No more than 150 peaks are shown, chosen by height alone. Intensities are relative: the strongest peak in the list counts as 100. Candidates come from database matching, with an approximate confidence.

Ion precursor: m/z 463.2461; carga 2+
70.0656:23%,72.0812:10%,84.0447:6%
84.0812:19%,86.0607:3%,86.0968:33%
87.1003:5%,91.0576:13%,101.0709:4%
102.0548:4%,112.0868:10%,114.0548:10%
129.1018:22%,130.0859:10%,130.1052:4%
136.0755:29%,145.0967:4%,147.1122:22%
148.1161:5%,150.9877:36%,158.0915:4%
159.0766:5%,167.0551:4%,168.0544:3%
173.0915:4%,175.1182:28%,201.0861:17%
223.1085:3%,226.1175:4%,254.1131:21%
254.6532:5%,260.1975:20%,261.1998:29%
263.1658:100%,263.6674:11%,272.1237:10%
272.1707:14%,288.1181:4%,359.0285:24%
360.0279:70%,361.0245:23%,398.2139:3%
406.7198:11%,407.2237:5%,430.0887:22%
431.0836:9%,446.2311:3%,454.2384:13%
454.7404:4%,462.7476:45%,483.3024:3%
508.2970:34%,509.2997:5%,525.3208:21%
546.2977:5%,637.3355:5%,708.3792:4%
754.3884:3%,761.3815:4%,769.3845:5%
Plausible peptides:
1. (+42.01)-ASAEPRPR (very high)
Elemental formula: C38H64N14O13
Theoretical neutral mass: 924.4777 Da
Error: -0.1 ppm
Cleavages seen: 6 of 7
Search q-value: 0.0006
Protein's organism: Saccharomyces cerevisiae
Observed mass: 924.478 Da
Residues whose order the peaks leave open: P5-R6
Assignments:
| m/z | ion |
|---|---|
| 263.1658 | y4^2 |
| 508.2970 | y4-NH3 |
| 175.1182 | y1 |
| 70.0656 | imm(P) |
| 254.1131 | b3-H2O |
| 525.3208 | y4 |
| 201.0861 | b2 |
| 272.1707 | y2 |
| 454.2384 | precursor-H2O^2 |
| 406.7198 | y7^2 |
| 263.6674 | y4^2 isotope |
| 112.0868 | imm(R-NH3) |
| 114.0548 | b1 |
| 272.1237 | b3 |
| 84.0447 | imm(E-H2O) |
| 407.2237 | y7^2 isotope |
| 509.2997 | y4-NH3 isotope |
| 637.3355 | y5-NH3 |
| 254.6532 | y4-NH3^2 |
| 159.0766 | internal SA |
| 102.0548 | imm(E) |
| 454.7404 | precursor-H2O^2 isotope |
| 158.0915 | y1-NH3 |
| 173.0915 | a2 |
| 288.1181 | internal SAE |
| 708.3792 | y6-NH3 |
| 86.0607 | a1 |

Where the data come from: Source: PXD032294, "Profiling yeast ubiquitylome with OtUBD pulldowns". The sample was prepared from Saccharomyces cerevisiae. Experimental condition: material: whole cell lysate, affinity pulldown eluate; medium: YPD; time: mid-exponential phase. Proteins were cut into peptides with trypsin. Note that the instrument was Q Exactive.